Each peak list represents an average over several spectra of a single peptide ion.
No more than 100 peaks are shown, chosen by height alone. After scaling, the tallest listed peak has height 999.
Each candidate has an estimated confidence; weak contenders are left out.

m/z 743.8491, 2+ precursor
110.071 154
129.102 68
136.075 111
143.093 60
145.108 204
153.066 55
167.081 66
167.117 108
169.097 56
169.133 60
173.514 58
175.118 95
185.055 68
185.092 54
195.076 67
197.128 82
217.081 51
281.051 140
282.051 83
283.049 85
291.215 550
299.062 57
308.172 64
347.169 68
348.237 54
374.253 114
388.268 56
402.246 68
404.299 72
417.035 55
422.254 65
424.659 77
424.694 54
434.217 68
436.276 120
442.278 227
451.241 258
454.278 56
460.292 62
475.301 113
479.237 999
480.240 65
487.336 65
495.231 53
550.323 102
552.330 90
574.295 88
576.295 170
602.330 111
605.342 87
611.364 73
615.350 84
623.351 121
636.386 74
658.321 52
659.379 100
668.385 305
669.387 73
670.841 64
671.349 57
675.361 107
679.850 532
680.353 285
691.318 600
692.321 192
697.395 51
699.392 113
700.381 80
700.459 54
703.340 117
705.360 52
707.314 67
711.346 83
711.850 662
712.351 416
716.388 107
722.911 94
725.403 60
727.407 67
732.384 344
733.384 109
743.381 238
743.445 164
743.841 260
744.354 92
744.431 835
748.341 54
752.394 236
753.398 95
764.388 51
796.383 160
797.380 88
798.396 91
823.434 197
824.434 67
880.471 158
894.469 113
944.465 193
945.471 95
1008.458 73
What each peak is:
291.215	y1
796.383	y6
1008.458	y8
308.172	b1
479.237	b3
576.295	b4
691.318	b5
748.341	b6
374.253	y2-CH4SO
675.361	y5-CH4SO
732.384	y6-CH4SO
944.465	y8-CH4SO
451.241	a3
711.850	prec-CH4SO 2+
743.841	prec 2+
136.075	Imm-Y
145.108	intact tag
480.240	b3 13C
692.321	b5 13C
712.351	prec-CH4SO 2+ 13C
733.384	y6-CH4SO 13C
744.354	prec 2+ 13C
797.380	y6 13C
798.396	y6 13C2
945.471	y8-CH4SO 13C
Peptide call: (+144.10)-YGNPDGPGM(+15.99)M(+15.99)K(+144.10)
Reliability: confident, 98%
PTMs: an iTRAQ 4-plex tag on the N-terminus, oxidation on M9, oxidation on M10 and an iTRAQ 4-plex tag on K11 | Theoretical neutral mass: 1485.6836 Da | Intensity explained: 43% | Bonds covered: 6 of 10 | Order not shown by the fragments: G2-N3, P7-M10

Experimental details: In terms of species, the sample is from Plasmodium falciparum. The fragmentation method was HCD.